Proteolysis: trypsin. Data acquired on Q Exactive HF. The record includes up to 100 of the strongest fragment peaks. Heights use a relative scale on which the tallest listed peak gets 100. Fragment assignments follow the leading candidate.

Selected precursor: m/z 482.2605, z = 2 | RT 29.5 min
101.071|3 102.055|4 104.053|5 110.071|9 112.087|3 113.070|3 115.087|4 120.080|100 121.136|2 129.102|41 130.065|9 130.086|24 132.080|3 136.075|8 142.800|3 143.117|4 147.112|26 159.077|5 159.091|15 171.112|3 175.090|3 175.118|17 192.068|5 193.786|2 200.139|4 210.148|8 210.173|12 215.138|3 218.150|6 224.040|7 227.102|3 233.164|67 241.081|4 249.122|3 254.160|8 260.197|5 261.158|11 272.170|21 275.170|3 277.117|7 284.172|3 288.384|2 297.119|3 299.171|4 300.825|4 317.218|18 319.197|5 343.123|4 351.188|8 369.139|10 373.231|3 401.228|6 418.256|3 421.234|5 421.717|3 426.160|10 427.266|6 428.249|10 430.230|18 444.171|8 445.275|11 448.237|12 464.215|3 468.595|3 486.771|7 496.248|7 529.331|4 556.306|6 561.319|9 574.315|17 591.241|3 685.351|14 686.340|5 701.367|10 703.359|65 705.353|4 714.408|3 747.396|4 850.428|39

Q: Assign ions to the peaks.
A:
ion	m/z
immonium F	120.08
a2	233.16
y6	703.36
y1-H2O	129.10
y7	850.43
y1	147.11
y1-NH3	130.09
y3	317.22
y5	574.32
y6-H2O	685.35
b2	261.16
y4	445.28
y4-NH3	428.25
internal EEQG	444.17
internal FE	277.12
y4-H2O	427.27
y5-H2O	556.31
y2	260.20
internal QGI	299.17
immonium E	102.06
internal GI-CO	143.12
immonium Q	101.07
internal FE-CO	249.12
internal GI	171.11

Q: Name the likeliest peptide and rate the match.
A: LFEEQGIK (99%)

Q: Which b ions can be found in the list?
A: b2.

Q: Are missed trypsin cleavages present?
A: The peptide contains none.

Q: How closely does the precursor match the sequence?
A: The calculated m/z comes out at 482.2609, for an error of -0.9 ppm.